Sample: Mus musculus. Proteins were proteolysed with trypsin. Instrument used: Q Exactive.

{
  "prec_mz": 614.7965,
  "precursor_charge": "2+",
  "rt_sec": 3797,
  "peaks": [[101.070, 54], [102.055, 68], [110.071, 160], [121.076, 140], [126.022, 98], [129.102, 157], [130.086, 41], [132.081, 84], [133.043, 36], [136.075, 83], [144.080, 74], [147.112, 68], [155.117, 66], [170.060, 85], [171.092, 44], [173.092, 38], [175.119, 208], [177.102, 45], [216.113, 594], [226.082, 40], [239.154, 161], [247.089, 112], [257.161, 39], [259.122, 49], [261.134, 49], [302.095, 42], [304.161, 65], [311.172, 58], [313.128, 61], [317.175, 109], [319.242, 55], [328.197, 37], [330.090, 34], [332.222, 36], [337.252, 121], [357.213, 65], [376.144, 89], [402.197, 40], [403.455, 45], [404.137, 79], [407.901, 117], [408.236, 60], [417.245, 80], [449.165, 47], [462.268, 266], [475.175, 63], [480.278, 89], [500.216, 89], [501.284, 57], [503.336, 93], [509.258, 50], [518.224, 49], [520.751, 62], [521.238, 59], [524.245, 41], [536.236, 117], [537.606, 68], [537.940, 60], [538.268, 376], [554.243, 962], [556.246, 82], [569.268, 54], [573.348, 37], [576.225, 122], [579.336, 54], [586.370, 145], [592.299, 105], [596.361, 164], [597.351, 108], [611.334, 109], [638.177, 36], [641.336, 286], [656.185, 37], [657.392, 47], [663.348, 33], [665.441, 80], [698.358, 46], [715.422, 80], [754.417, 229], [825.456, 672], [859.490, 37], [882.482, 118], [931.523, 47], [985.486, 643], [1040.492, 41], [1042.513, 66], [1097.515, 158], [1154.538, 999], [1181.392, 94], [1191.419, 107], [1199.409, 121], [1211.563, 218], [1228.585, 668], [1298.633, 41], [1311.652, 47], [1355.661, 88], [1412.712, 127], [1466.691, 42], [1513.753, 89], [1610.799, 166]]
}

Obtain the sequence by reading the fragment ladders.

Since the precursor at m/z 614.7965 has charge 2+, its neutral mass is 1227.578 Da.

The y ladder begins at 19.018 (water plus a proton) and is read from the C-terminus:
y1 175.119: +156.101 = R
y2 304.161: +129.042 = E
y3 417.245: +113.084 = L/I
y5 641.336: +224.091 = a mass that would fit H + S
y6 754.417: +113.081 = L/I
y7 825.456: +71.039 = A
y8 985.486: +160.030 = C(+57.02)
The gap from the last y ion to the whole peptide (MH+) is 243.10, which corresponds to W with the terminal +57.02

From a start of one proton (1.007), the b ions read from the N-terminal end:
b(n) 404.137: +403.130 = a gap, left open
b(n) 475.175: +71.038 = A

Reading, N- to C-terminus: (cam)-WC(cam)AL[224.091]LER (unresolved stretches are given as masses). I and L are not distinguished.

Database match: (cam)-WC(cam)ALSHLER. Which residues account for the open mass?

SH weighs 224.091, for the gap of 224.091.
Total: 1227.582 Da calculated, 1227.578 Da from the precursor.

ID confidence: high, 90%
Annotated peaks:
m/z 175.119: y1 +R
m/z 304.161: y2 +E
m/z 417.245: y3 +L
m/z 641.336: y5 +SH
m/z 754.417: y6 +L
m/z 825.456: y7 +A
m/z 985.486: y8 +C(cam)
m/z 404.137: b2 +(cam)-WC(cam)
m/z 475.175: b3 +A
m/z 216.113: a1
m/z 376.144: a2
m/z 1228.585: precursor
m/z 102.055: imm E
m/z 110.071: imm H
m/z 133.043: imm C(cam)